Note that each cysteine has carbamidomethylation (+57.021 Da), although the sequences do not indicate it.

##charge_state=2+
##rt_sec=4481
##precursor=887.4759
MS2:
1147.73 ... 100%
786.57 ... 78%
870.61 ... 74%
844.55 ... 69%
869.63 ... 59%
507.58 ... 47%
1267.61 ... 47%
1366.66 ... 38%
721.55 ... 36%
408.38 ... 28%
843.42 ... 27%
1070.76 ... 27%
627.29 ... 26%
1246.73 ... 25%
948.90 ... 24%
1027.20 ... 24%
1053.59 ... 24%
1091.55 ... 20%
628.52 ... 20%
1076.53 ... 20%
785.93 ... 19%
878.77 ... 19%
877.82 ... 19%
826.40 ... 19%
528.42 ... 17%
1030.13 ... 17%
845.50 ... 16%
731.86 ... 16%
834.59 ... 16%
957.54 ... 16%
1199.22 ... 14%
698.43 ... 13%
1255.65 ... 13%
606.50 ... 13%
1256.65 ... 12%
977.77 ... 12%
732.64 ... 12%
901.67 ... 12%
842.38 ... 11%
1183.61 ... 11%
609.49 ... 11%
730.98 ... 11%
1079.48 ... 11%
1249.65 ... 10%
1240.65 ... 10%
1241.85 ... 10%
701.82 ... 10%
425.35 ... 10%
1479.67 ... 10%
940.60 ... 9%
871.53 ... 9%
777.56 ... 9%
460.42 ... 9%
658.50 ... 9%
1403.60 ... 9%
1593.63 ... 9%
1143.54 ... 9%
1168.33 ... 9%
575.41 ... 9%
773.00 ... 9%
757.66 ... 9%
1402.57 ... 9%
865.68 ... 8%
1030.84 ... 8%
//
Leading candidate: SDPDLVAQNIDVVLNR(+6.02), 99%
Matched intensity: 45%
Protein match: Nuclear RNA export factor 1 (Nxf1, Q99JX7)
Taxon: Mus musculus
Measured neutral mass: 1772.937 Da
Order not shown by the fragments: S1-D2, P3-L5, N15-R16
Fragment annotation: 408.38 y3; 507.58 y4; 606.50 y5; 721.55 y6; 834.59 y7; 1076.53 y9; 1147.73 y10; 1246.73 y11; 786.57 y14^2+; 528.42 b5; 627.29 b6; 698.43 b7; 826.40 b8; 940.60 b9; 1053.59 b10; 1267.61 b12; 1366.66 b13; 1479.67 b14; 609.49 b6-H2O; 1249.65 b12-H2O; 878.77 parent-H2O^2+

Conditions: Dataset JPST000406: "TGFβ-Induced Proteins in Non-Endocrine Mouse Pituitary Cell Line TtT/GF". Sample species: Mus musculus. Enzyme: trypsin. Spectra from LTQ Orbitrap. The fragment scans are low resolution (about ±0.5 m/z).